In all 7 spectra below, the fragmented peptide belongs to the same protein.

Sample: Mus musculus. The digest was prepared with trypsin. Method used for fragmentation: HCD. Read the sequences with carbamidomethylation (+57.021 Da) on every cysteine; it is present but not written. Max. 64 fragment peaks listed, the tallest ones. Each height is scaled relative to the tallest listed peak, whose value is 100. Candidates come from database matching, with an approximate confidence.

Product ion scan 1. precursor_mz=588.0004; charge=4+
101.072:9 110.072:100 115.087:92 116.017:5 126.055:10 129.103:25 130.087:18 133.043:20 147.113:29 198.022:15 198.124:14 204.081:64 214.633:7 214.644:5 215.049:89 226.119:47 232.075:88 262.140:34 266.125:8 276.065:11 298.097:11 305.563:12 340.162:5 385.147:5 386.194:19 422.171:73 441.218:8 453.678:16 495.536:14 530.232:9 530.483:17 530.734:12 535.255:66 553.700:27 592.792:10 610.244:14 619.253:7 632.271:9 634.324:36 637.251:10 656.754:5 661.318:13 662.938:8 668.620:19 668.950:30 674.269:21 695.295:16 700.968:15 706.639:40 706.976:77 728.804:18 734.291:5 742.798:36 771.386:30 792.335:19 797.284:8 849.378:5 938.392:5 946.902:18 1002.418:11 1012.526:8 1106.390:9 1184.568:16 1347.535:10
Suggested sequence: ACPQNCHCHGDLQHVICDK
Probability: 99%
Assigned peaks: Q immonium (101.072), H immonium (110.072), y1-H2O (129.103), y1-NH3 (130.087), C(cam) immonium (133.043), y1 (147.113), internal-PQ-CO (198.124), a2 (204.081), internal-PQ (226.119), b2 (232.075), y2 (262.140), internal-QH (266.125), internal-CD (276.065), internal-CH (298.097), internal-PQN (340.162), y6^2+ (386.194), y3 (422.171), y11^3+ (441.218), y17^4+ (530.232), y17^4+ 13C (530.483), y17^4+ 13C2 (530.734), y4 (535.255), y10^2+ (592.792), y5 (634.324), internal-PQNCH (637.251), y11^2+ (661.318), y17^3+ (706.639), y17^3+ 13C (706.976), y6 (771.386), internal-PQNCHC (797.284), y15-NH3^2+ (938.392), y15^2+ (946.902), y16-NH3^2+ (1002.418), y8 (1012.526), y10 (1184.568)

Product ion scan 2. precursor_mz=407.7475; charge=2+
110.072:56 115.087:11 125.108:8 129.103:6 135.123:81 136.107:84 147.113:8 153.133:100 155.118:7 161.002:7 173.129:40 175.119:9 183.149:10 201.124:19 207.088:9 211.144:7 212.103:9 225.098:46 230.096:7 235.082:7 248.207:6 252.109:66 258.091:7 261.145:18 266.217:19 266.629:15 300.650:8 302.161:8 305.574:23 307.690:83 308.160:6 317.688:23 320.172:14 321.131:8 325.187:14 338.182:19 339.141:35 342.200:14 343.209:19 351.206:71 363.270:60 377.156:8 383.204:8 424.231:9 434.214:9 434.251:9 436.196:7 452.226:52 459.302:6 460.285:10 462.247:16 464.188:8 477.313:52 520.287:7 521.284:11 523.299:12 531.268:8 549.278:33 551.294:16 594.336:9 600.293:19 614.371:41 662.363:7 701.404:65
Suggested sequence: LSHNPLK[Label:13C(6)]
Probability: 99%
Assigned peaks: H immonium (110.072), y1-H2O (135.123), y1-NH3 (136.107), y1 (153.133), a2 (173.129), internal-PL-CO (183.149), b2 (201.124), internal-SH-H2O (207.088), internal-PL (211.144), internal-NP (212.103), internal-SH (225.098), y2-H2O (248.207), internal-HN (252.109), y2 (266.217), b5-NH3^2+ (266.629), y5^2+ (307.690), b3-H2O (320.172), internal-SHN-H2O (321.131), internal-NPL (325.187), b3 (338.182), internal-SHN (339.141), y6-H2O^2+ (342.200), y6^2+ (351.206), y3 (363.270), a4 (424.231), b4-H2O (434.214), internal-SHNP (436.196), b4 (452.226), y4-H2O (459.302), y4-NH3 (460.285), internal-HNPL (462.247), y4 (477.313), a5 (521.284), b5-H2O (531.268), b5 (549.278), y5 (614.371), b6 (662.363), y6 (701.404)

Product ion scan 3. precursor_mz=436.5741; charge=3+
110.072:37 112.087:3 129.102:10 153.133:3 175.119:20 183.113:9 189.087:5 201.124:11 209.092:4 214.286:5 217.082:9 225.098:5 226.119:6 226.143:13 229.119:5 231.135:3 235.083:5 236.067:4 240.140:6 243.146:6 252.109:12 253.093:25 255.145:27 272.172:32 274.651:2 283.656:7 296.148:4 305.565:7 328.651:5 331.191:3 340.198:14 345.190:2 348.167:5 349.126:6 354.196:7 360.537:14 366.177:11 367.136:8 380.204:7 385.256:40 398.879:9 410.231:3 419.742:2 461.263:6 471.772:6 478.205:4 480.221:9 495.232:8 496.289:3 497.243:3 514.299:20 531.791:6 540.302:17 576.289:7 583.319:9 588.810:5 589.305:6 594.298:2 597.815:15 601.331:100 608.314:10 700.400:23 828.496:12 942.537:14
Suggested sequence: LDHNKVSELPR
Probability: 99%
Assigned peaks: H immonium (110.072), R-NH3 immonium (112.087), y1 (175.119), internal-SE-CO (189.087), a2 (201.124), internal-SE (217.082), internal-DH-CO (225.098), b2 (229.119), internal-NK (243.146), internal-HN (252.109), internal-DH (253.093), y2-NH3 (255.145), y2 (272.172), b5-NH3^2+ (296.148), b6-H2O^2+ (345.190), b3-H2O (348.167), b6^2+ (354.196), y9^3+ (360.537), b3 (366.177), internal-DHN (367.136), internal-HNK (380.204), y3 (385.256), y10^3+ (398.879), y8^2+ (471.772), b4 (480.221), internal-DHNK (495.232), y4-H2O (496.289), y4 (514.299), y9-NH3^2+ (531.791), y9^2+ (540.302), y5-H2O (583.319), y10-H2O^2+ (588.810), y10-NH3^2+ (589.305), y10^2+ (597.815), y5 (601.331), b5 (608.314), y6 (700.400), y7 (828.496), y8 (942.537)

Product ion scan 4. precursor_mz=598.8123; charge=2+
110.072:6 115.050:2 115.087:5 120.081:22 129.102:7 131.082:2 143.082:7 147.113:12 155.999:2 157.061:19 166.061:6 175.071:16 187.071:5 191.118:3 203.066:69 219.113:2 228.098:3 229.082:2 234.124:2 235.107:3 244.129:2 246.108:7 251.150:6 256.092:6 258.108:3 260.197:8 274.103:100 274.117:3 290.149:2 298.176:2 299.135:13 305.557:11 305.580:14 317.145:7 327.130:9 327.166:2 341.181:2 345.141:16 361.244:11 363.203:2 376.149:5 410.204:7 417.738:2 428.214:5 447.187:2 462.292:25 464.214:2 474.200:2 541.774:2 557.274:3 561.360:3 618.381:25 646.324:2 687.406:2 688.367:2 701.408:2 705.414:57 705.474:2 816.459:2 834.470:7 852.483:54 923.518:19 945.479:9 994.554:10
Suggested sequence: SDAAFSGVTTLK
Probability: 99%
Assigned peaks: internal-AA-CO (115.087), F immonium (120.081), y1-H2O (129.102), internal-AA (143.082), y1 (147.113), a2 (175.071), internal-DA (187.071), internal-AF-CO (191.118), b2 (203.066), internal-AF (219.113), internal-FS (235.107), internal-SGV (244.129), a3 (246.108), b3-H2O (256.092), internal-DAA (258.108), y2 (260.197), b3 (274.103), internal-AAF (290.149), a4 (317.145), b4-H2O (327.130), b4 (345.141), y3 (361.244), y8-H2O^2+ (417.738), y4 (462.292), b5-H2O (474.200), y5 (561.360), y6 (618.381), y7-H2O (687.406), y7 (705.414), y8-H2O (834.470), y8 (852.483), y9 (923.518), y10 (994.554)

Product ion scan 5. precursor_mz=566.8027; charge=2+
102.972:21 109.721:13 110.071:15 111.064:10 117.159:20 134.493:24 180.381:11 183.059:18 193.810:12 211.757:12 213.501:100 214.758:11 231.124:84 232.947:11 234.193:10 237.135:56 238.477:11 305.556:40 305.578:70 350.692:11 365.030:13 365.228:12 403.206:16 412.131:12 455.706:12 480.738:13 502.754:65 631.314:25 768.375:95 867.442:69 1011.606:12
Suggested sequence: KHVHLDNNR
Probability: 99%
Assigned peaks: H immonium (110.071), b3 (365.228), y3 (403.206), y8^2+ (502.754), y5 (631.314), y6 (768.375), y7 (867.442)

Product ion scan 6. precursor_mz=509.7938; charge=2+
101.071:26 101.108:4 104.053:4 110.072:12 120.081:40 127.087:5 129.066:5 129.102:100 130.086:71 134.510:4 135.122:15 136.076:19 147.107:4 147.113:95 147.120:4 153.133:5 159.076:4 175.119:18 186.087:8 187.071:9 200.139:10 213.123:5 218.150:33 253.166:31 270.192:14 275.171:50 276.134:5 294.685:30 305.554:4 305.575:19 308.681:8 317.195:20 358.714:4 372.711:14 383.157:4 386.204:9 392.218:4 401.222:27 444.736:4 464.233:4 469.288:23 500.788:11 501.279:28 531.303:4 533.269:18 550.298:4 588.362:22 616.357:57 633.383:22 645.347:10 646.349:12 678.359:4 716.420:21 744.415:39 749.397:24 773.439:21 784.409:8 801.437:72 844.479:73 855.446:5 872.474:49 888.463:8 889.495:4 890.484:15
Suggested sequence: LRAGAFQGAK
Probability: 99%
Assigned peaks: Q immonium (101.071), K immonium (101.108), F immonium (120.081), internal-AG (129.066), y1-H2O (129.102), y1-NH3 (130.086), y1 (147.113), internal-QG (186.087), y2-H2O (200.139), y2 (218.150), b2-NH3 (253.166), b2 (270.192), y3 (275.171), internal-FQ (276.134), b6^2+ (308.681), b7^2+ (372.711), y4-NH3 (386.204), b8-H2O^2+ (392.218), b8^2+ (401.222), y9-NH3^2+ (444.736), b5 (469.288), precursor-H2O^2+ (500.788), precursor-NH3^2+ (501.279), y5-NH3 (533.269), y5 (550.298), a6 (588.362), b6 (616.357), y7 (678.359), a7 (716.420), b7 (744.415), y8 (749.397), a8 (773.439), b8-NH3 (784.409), b8 (801.437), a9 (844.479), b9-NH3 (855.446), b9 (872.474), y9-NH3 (888.463)

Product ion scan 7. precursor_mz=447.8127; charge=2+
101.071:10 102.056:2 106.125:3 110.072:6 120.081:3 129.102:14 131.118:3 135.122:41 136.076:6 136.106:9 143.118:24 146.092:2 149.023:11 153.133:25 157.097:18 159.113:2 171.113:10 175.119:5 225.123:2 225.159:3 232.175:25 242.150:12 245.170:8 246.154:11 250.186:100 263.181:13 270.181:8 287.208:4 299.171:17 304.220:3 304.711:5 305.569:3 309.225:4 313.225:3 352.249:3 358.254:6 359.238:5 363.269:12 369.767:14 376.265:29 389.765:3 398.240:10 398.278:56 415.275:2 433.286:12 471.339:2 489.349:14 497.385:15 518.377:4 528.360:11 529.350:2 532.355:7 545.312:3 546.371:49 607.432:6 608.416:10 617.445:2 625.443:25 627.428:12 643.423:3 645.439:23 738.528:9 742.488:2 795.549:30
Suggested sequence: VGLQK[Label:13C(6)]IPK[Label:13C(6)]
Probability: 99%
Assigned peaks: Q immonium (101.071), a2 (129.102), y1-H2O (135.122), y1-NH3 (136.106), internal-GL-CO (143.118), y1 (153.133), b2 (157.097), internal-GL (171.113), y2-H2O (232.175), internal-LQ (242.150), y2 (250.186), internal-QK[Label:13C(6)] (263.181), b3 (270.181), internal-GLQ (299.171), y5-NH3^2+ (304.711), y5^2+ (313.225), y3 (363.269), y6^2+ (369.767), internal-LQK[Label:13C(6)] (376.265), y7-NH3^2+ (389.765), b4 (398.240), y7^2+ (398.278), internal-GLQK[Label:13C(6)] (433.286), internal-LQK[Label:13C(6)]I (489.349), y4 (497.385), b5 (532.355), y5-NH3 (608.416), a6 (617.445), y5 (625.443), b6-H2O (627.428), b6 (645.439), y6 (738.528), b7 (742.488), y7 (795.549)

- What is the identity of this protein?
  Chondroadherin (Chad, O55226).

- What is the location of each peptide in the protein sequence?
  ACPQNCHCHGDLQHVICDK (21-39), VGLQKIPK (40-47), LDHNKVSELPR (129-139), LRAGAFQGAK (161-170), LSHNPLK (225-231), SDAAFSGVTTLK (259-270), KHVHLDNNR (270-278).

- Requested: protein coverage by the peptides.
  75 of the 358 residues, or 21%.